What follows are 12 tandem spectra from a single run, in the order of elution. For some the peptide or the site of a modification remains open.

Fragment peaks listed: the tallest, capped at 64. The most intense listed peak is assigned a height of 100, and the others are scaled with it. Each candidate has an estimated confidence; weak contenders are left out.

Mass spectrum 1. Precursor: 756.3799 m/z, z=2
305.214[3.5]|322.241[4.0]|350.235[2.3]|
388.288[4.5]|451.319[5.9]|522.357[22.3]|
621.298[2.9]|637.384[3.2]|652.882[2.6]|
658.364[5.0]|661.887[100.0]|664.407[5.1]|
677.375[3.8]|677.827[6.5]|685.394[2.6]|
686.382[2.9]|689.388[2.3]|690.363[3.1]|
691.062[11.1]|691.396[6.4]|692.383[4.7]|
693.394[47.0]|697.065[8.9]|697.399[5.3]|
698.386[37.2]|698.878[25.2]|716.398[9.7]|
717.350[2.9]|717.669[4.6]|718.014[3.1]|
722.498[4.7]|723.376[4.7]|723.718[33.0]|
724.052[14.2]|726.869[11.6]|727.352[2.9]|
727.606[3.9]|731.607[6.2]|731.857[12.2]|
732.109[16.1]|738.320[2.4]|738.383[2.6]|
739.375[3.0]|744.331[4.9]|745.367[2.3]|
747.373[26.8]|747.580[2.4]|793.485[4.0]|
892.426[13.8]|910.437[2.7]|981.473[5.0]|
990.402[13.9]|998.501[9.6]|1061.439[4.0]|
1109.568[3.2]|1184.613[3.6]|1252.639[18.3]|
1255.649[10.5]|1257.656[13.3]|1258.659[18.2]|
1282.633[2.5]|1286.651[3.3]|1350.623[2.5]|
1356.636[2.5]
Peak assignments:
ion	m/z
precursor-H2O++	747.373
y2+	522.357
b5+	990.402
b5-H3PO4+	892.426
y1+	451.319
y4+	793.485
b6+	1061.439
intact tag	305.214
y3+	637.384
b3-H3PO4+	621.298
Best candidate: (tmtpro)-SC(cam)S(ph)RDAK(tmtpro)
Posterior probability: 0.70
Other contenders: (tmtpro)-S(ph)C(cam)SRDAK(tmtpro) (0.25)
The fragments leave the site open.

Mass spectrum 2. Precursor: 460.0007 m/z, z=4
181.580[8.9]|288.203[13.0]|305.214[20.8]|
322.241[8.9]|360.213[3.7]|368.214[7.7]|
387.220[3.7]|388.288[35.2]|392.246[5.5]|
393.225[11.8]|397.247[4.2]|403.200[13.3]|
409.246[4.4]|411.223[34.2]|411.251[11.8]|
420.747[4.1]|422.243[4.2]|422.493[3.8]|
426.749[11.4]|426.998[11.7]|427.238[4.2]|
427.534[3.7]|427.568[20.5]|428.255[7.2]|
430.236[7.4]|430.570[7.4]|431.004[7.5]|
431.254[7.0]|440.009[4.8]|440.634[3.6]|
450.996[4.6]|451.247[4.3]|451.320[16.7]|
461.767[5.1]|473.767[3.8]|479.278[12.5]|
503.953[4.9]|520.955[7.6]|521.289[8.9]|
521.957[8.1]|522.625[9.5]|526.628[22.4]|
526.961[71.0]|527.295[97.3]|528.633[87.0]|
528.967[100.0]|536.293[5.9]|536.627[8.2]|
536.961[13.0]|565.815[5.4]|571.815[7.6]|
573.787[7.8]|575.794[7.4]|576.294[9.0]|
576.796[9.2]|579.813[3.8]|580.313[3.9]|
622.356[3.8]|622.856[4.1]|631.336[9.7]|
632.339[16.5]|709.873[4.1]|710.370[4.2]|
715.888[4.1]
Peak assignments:
ion	m/z
intact tag	305.214
y1+	451.320
b2+	479.278
b1+	392.246
y5++	461.767
b5-H3PO4++	409.246
y4++	397.247
b6-H3PO4++	473.767
y6+++	360.213
Best candidate: (tmtpro)-SSLS(ph)RERGEK(tmtpro)
Posterior probability: 0.80
Other contenders: (tmtpro)-SS(ph)LSRERGEK(tmtpro) (0.05)
The fragments leave the site open.

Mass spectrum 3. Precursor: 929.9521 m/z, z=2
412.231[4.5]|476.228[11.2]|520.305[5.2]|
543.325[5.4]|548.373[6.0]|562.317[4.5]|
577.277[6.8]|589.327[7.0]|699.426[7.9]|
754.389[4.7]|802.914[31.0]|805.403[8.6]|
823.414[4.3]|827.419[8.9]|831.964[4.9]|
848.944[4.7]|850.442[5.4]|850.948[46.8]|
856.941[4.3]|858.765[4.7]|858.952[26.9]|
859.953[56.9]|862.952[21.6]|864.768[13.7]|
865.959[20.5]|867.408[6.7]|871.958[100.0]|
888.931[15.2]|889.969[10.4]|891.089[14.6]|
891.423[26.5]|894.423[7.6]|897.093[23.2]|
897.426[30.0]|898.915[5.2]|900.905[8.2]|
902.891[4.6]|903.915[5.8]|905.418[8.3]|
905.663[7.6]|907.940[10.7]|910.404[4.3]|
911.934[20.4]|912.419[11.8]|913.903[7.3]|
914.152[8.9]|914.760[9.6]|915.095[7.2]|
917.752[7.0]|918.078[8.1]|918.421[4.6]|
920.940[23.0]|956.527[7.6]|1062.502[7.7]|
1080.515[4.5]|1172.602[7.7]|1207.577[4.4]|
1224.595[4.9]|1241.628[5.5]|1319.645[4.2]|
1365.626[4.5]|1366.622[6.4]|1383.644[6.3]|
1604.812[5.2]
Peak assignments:
ion	m/z
precursor-H2O++	920.940
b5-H3PO4+	805.403
y6+	699.426
b7-H3PO4+	1062.502
y10+	1172.602
y8+	956.527
b3-H3PO4+	589.327
y11-H3PO4+	1241.628
y5+	543.325
b2+	520.305
b9-H3PO4+	1319.645
Best candidate: (tmtpro)-TNS(ph)SEQERTGLPR
Posterior probability: 0.70
Other contenders: (tmtpro)-TNSS(ph)EQERTGLPR (0.10); (tmtpro)-TNSSEQERT(ph)GLPR (0.05)
The fragments leave the site open.

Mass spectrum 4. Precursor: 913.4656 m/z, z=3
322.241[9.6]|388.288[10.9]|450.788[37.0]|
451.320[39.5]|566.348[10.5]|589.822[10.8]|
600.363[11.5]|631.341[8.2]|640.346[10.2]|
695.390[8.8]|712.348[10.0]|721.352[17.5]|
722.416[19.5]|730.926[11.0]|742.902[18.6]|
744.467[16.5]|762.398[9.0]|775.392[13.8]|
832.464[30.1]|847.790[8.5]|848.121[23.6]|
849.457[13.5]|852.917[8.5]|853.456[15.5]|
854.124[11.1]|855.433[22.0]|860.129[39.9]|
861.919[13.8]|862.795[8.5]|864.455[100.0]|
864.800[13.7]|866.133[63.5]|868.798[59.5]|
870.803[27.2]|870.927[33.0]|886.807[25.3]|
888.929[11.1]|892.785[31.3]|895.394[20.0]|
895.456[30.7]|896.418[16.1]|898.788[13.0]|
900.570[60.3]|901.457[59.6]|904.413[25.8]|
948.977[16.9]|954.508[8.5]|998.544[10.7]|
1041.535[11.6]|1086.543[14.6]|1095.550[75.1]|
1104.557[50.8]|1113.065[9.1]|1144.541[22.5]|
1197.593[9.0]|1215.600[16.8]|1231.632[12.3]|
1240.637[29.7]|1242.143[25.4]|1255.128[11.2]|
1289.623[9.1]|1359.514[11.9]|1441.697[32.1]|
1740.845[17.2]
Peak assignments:
ion	m/z
b18-H3PO4++	1095.550
b5-H3PO4+	900.570
y1+	451.320
b5-H3PO4++	450.788
y14++	870.927
y11+	1441.697
b18++	1144.541
y11++	721.352
y14+	1740.845
y9+	1215.600
y5+	853.456
y14-H2O++	861.919
y7+	1041.535
b8-H3PO4++	600.363
b7-H2O++	589.822
b5+	998.544
y2+	566.348
b8-H2O++	640.346
y11-H2O++	712.348
b10++	762.398
y9-H2O+	1197.593
y3+	695.390
y6+	954.508
Best candidate: (tmtpro)-RSRLT(ph)PTTPESSSTGTEDK(tmtpro)
Posterior probability: 0.90
Other contenders: (tmtpro)-RS(ph)RLTPTTPESSSTGTEDK(tmtpro) (0.10)
The fragments leave the site open.
Matched intensity: 34%; Bonds covered: 9 of 18

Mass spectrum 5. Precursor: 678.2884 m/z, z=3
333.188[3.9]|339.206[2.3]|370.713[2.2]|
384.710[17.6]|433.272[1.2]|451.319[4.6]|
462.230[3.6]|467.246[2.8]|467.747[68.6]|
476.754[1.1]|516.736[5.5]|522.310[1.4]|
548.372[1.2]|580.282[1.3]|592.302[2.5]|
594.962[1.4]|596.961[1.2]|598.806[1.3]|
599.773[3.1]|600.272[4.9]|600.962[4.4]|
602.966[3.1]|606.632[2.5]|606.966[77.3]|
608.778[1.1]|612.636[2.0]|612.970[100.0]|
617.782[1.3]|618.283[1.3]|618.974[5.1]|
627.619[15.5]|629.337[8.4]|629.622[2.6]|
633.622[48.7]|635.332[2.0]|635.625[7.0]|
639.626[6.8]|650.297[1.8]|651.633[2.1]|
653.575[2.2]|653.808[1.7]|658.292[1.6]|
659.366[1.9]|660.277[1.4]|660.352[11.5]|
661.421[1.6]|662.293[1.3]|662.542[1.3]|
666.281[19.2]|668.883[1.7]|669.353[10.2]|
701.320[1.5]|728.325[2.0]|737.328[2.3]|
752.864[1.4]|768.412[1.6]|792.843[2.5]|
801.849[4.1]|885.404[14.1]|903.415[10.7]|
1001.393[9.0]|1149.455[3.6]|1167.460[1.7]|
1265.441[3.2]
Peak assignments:
ion	m/z
b5-H3PO4++	467.747
b3++	384.710
y9-H3PO4+	903.415
y9+	1001.393
b5++	516.736
b11-H3PO4++	801.849
y3+	333.188
y4+	462.230
y11+	1265.441
b7-H2O++	599.773
b10-H3PO4++	737.328
b8-H3PO4++	650.297
y11-H3PO4+	1167.460
b3+	768.412
y6-H2O+	618.283
b7++	608.778
Best candidate: (tmtpro)-RFC(cam)PS(ph)PST(ph)SSEGTR
Posterior probability: 0.35
Other contenders: (tmtpro)-RFC(cam)PS(ph)PS(ph)TSSEGTR (0.20); (tmtpro)-RFC(cam)PS(ph)PSTSS(ph)EGTR (0.20); (tmtpro)-RFC(cam)PS(ph)PSTS(ph)SEGTR (0.15)
The fragments leave the site open.

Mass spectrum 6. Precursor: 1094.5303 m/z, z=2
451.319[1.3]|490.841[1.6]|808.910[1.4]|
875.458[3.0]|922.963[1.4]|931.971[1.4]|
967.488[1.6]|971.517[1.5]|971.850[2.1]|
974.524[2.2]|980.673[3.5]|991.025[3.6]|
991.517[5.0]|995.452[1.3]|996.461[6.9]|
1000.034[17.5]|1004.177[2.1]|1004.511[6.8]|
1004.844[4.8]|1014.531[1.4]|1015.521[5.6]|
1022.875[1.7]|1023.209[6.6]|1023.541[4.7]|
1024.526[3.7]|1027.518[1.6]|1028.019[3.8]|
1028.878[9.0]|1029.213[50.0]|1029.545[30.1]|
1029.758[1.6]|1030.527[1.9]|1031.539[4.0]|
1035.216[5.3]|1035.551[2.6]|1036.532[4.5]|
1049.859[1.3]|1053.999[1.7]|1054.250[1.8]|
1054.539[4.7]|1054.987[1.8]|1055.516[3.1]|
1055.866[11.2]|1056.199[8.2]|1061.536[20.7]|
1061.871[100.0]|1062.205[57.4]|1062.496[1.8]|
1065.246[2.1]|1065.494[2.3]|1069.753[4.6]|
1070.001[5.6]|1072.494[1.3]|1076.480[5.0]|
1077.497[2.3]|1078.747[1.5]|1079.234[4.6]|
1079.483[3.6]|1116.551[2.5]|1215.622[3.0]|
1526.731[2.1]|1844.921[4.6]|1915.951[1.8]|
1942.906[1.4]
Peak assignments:
ion	m/z
b14-H3PO4+	1844.921
b8-H3PO4+	1215.622
y8+	875.458
b7-H3PO4+	1116.551
y9+	974.524
b15-H3PO4+	1915.951
b12-H3PO4++	808.910
b14-H3PO4++	922.963
b14+	1942.906
Best candidate: (tmtpro)-QNPS(ph)RC(cam)SVSLSNVEAR
Posterior probability: 0.50
Other contenders: (tmtpro)-QNPSRC(cam)S(ph)VSLSNVEAR (0.40)
The fragments leave the site open.

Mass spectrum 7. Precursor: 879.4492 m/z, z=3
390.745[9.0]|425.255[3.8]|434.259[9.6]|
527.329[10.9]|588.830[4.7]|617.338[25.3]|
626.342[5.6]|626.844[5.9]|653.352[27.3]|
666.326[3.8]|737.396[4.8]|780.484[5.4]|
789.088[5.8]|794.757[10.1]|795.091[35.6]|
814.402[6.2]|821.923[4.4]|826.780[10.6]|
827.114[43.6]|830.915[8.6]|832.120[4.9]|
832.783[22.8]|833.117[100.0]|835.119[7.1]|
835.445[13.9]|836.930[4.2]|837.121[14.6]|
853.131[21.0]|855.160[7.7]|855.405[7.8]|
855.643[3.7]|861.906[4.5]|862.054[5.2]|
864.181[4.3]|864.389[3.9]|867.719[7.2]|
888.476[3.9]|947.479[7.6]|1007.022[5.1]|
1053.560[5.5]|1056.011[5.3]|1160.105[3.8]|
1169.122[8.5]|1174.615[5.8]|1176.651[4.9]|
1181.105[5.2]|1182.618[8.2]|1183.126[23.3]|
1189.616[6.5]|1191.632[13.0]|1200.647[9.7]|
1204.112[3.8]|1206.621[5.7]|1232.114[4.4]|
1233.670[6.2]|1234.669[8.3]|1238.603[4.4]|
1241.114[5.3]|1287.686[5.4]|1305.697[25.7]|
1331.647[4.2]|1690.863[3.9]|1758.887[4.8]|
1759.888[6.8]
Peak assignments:
ion	m/z
b9++	653.352
b9+	1305.697
y12-H3PO4++	617.338
y5+	527.329
b1+	434.259
y7++	390.745
y12-H3PO4+ 13C	1234.669
b20-H3PO4++	1182.618
y8+	947.479
b14-H3PO4+ 13C	1759.888
y12-H3PO4+	1233.670
b9-H2O+	1287.686
y7+	780.484
b8+	1176.651
b11++	737.396
b14-H3PO4+	1758.887
b8++	588.830
y15++	836.930
y12+	1331.647
y8-H3PO4++	425.255
y12++	666.326
Best candidate: (tmtpro)-ESSREALVEPASES(ph)PRPALAR
Posterior probability: 0.85
Other contenders: none of these (0.15)
Matched intensity: 28%; Bonds covered: 8 of 20

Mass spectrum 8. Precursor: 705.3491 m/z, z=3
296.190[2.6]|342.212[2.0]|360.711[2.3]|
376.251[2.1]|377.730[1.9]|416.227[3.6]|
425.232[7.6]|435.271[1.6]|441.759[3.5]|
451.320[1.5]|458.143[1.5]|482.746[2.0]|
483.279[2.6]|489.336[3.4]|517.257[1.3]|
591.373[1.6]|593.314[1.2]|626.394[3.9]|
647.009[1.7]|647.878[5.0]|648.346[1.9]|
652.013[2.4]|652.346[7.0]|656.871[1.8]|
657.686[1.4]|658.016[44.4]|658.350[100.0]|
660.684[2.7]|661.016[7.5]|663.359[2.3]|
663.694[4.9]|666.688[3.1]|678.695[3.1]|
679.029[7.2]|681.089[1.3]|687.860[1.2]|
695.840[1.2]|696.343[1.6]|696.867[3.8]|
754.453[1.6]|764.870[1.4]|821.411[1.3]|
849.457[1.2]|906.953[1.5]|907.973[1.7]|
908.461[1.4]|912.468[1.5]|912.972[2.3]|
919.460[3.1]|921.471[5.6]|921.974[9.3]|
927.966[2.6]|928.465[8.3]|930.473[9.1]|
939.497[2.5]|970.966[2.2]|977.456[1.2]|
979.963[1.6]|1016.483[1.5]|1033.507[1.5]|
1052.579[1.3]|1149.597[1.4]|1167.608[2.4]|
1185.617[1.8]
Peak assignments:
ion	m/z
b14-H3PO4++ 13C	921.974
y6++	425.232
b14-H3PO4++	921.471
b3+	626.394
y6-H2O++	416.227
b6++	441.759
b2+	489.336
b7-H2O++	483.279
y4++	296.190
b9-H3PO4+	1167.608
y5++	360.711
b1+	376.251
y7++	482.746
b4++	342.212
b5++	377.730
y4+	591.373
y3+	435.271
b5+	754.453
y12-H3PO4++ 13C	696.343
y8-H3PO4+	1033.507
b8-H3PO4+	1052.579
y8-H3PO4++	517.257
y12-H3PO4++	695.840
y6+	849.457
Best candidate: (tmtpro)-ALHGAQTS(ph)DEERFLR
Posterior probability: 0.85
Other contenders: (tmtpro)-ALHGAQT(ph)SDEERFLR (0.15)
The fragments leave the site open.
Matched intensity: 21%; Bonds covered: 11 of 14

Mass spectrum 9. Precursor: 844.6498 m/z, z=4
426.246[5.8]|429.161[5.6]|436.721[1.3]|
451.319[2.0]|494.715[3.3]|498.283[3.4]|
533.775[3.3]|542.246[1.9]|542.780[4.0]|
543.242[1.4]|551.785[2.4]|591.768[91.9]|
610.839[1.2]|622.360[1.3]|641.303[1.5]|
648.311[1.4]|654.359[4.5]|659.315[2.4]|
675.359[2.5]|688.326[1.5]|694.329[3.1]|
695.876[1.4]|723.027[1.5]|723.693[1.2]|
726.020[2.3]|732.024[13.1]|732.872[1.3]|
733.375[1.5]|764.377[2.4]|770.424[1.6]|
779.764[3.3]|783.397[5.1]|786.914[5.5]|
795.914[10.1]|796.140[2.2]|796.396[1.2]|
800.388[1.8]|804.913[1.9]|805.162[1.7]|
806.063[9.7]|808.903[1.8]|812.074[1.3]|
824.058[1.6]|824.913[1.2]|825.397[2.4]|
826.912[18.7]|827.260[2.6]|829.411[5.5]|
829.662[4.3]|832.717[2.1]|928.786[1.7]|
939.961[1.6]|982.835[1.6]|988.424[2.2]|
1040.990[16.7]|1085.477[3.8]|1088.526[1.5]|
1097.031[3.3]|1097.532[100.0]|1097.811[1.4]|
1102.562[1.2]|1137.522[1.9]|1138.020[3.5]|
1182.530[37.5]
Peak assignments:
ion	m/z
b17++	1097.532
y11++	591.768
y11+	1182.530
b12++	826.912
b16++	1040.990
y4+	426.246
internal PESD	429.161
b11++	783.397
y11-H3PO4++	542.780
y10+	1085.477
b6++	498.283
y9++	494.715
b9++	675.359
y9+	988.424
internal PESDI	542.246
b14++	939.961
b10++ 13C	733.375
b17-H2O++	1088.526
y12++	648.311
y10++	543.242
b10++	732.872
b8++	610.839
Best candidate: (tmtpro)-IHPQSQPQEDTSPESDIPPPPNSS(ph)PPGR
Posterior probability: 0.75
Other contenders: (tmtpro)-IHPQSQPQEDTSPESDIPPPPNS(ph)SPPGR (0.15)
The fragments leave the site open.

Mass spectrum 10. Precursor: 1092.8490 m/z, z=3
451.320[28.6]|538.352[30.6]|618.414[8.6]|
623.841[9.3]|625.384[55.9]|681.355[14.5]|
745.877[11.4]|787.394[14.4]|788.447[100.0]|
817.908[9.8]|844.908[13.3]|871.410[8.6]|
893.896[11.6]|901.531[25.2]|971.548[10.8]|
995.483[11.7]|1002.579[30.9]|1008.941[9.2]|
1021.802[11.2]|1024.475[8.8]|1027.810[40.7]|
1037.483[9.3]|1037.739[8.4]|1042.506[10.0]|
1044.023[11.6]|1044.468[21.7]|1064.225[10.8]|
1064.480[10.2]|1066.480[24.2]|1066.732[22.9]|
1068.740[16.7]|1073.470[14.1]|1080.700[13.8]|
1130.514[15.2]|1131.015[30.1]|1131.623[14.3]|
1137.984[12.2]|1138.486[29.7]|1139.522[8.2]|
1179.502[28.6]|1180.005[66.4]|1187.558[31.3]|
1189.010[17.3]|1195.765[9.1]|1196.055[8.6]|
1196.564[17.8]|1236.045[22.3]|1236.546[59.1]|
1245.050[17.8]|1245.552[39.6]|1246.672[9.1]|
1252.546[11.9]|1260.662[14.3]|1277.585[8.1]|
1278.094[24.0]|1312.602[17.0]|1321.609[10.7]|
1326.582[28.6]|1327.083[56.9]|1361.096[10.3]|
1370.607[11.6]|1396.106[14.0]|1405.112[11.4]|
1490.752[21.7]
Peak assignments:
ion	m/z
y4+	788.447
b17-NH3++	1180.005
b18-NH3++	1236.546
b19++ 13C	1327.083
y3+	625.384
b18++ 13C	1245.552
y6+	1002.579
y2+	538.352
b16++ 13C	1138.486
b17-H2O++	1179.502
y1+	451.320
b19++	1326.582
y5+	901.531
b19-H3PO4++ 13C	1278.094
b18-H2O++	1236.045
b10+	1490.752
b18-H3PO4++ 13C	1196.564
b18++	1245.050
b9++	681.355
b11-H3PO4++	787.394
y8+	1260.662
y7+	1131.623
b15++	1073.470
b12-H3PO4++	844.908
b16++	1137.984
b12++	893.896
b21-NH3++	1405.112
b10++	745.877
b6+	971.548
b20-H2O++	1361.096
b8++	623.841
b14++	1008.941
b8+	1246.672
b15-H3PO4++	1024.475
b3+	618.414
b18-H3PO4++	1196.055
b17-H3PO4++	1139.522
b19-H3PO4++	1277.585
Best candidate: (tmtpro)-SLLSHEFQDET(ph)DTEEETLYSSK(tmtpro)
Posterior probability: 0.65
Other contenders: (tmtpro)-SLLSHEFQDETDT(ph)EEETLYSSK(tmtpro) (0.35)
The fragments leave the site open.

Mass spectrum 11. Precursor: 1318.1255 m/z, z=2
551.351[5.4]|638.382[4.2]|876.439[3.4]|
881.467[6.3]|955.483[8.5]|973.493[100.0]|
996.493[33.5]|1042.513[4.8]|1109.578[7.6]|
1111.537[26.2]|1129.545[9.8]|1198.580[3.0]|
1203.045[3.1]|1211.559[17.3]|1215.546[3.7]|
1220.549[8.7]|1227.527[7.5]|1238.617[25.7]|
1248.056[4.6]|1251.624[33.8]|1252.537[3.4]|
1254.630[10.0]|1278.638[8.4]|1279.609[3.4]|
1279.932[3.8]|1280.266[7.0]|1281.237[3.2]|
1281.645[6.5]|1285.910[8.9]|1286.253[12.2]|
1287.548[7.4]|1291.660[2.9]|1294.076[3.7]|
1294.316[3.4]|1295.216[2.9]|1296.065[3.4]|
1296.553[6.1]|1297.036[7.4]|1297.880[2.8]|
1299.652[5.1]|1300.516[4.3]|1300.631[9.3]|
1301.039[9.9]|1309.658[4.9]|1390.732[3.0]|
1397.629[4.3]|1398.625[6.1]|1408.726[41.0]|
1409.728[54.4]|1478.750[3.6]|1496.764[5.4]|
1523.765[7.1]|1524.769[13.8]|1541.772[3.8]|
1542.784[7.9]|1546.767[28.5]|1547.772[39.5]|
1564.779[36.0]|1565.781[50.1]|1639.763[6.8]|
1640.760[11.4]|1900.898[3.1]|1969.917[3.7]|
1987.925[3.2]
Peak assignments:
ion	m/z
y9+	973.493
b11+ 13C	1409.728
b13-H3PO4+ 13C	1565.781
b11+	1408.726
b13-H3PO4+	1564.779
b7+	996.493
b9+	1238.617
y15+ 13C	1640.760
y11-H3PO4+	1129.545
y9-H2O+	955.483
b8+	1109.578
y11+	1227.527
y15+	1639.763
b6+	881.467
y13+ 13C	1398.625
b2+	551.351
y13-H3PO4+	1299.652
b10+	1309.658
y10-H3PO4+	1042.513
y13+	1397.629
b3+	638.382
y15-H3PO4+	1541.772
y8+	876.439
Best candidate: (tmtpro)-VFSGGEDLEAVSS(ph)PPTSESLSR
Posterior probability: 0.98
Other contenders: none found
Matched intensity: 56%; Bonds covered: 10 of 21

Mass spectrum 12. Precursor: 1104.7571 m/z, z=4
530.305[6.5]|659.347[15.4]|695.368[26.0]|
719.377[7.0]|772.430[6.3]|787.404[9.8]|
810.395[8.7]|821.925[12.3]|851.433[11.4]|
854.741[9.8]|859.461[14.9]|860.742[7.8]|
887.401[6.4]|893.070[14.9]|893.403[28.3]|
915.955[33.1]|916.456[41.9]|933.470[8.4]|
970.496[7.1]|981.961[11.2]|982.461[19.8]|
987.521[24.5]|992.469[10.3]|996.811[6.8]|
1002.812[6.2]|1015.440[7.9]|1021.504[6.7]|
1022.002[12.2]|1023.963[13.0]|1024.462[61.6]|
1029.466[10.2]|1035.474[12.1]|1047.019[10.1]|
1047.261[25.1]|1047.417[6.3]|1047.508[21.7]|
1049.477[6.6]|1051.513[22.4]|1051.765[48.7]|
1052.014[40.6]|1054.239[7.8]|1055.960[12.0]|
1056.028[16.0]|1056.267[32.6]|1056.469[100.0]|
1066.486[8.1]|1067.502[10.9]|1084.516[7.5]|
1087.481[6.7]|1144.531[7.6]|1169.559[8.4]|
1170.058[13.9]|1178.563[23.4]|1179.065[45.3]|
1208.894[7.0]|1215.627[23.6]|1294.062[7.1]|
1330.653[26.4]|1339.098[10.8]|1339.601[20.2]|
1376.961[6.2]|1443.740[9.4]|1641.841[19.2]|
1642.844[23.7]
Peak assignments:
ion	m/z
b19-H3PO4++ 13C	1179.065
b13++ 13C	916.456
b13++	915.955
y11+	1330.653
b3+	695.368
y8+	987.521
y14+ 13C	1642.844
y10+	1215.627
b19-H3PO4++	1178.563
b22-H3PO4++ 13C	1339.601
y17++ 13C	982.461
y14+	1641.841
y5+	659.347
y7+	859.461
b15++ 13C	1022.002
b12++	851.433
y17++	981.961
b22-H3PO4++	1339.098
b11++	787.404
y12+	1443.740
b4+	810.395
y8-NH3+	970.496
b15++	1021.504
y4+	530.305
y6+	772.430
Best candidate: (tmtpro)-FQDDRVTNGVHQEPNTGSS(ph)PGS(ph)PTLDIDQSIEQLNR
Posterior probability: 0.75
Other contenders: (tmtpro)-FQDDRVTNGVHQEPNTGS(ph)SPGS(ph)PTLDIDQSIEQLNR (0.10); none of these (0.15)
The fragments leave the site open.

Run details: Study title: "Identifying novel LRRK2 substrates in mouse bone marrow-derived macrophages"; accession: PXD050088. The sample was obtained from Mus musculus. Cells lysed in urea buffer, reduced, alkylated, digested with LysC and trypsin, TMTpro 16-plex labelled and pooled. Phosphopeptides enriched by sequential metal oxide affinity chromatography (SMOAC), basic reversed-phase fractionated, analysed on an Orbitrap Eclipse with HCD MS2 or SPS MS3. Sample details: material: bone marrow-derived macrophages. The peptides come from proteins digested with trypsin. Fragmentation by CID; spectra measured on Orbitrap Eclipse.